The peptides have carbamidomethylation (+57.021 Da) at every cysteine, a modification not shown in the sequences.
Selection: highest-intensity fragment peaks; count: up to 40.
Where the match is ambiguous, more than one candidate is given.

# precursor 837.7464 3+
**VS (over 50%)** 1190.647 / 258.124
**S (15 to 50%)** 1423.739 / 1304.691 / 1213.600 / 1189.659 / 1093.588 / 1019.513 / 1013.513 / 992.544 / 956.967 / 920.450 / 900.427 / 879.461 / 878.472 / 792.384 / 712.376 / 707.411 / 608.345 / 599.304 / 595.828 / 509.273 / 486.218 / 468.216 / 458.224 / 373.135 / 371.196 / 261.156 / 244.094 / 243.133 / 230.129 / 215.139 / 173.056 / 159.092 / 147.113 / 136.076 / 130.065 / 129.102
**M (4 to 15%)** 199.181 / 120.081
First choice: N(+0.98)GAELLITDCPLGHVAIETNMNK
Estimated probability: 98%
Mods: deamidation on N1 | Precursor mass error: +1.1 ppm | Bonds covered: 13 of 22 | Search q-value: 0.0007
Ion assignments:
486.218  b5
373.135  b4
129.102  y1-H2O
244.094  b3
900.427  y16²⁺
173.056  b2
920.450  y8
956.967  y17²⁺
1423.739  y13
261.156  y2
1213.600  y11
147.113  y1
458.224  a5
792.384  y14²⁺
599.304  b6
1019.513  y9
371.196  internal-GAEL
1013.513  y18²⁺

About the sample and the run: Conditions of this sample: organism: Metallosphaera javensis; material: whole cells; treatment: none (host monoculture). Digestion enzyme: trypsin. The peptide ions were fragmented by HCD; the mass spectrometer was Orbitrap Exploris 480.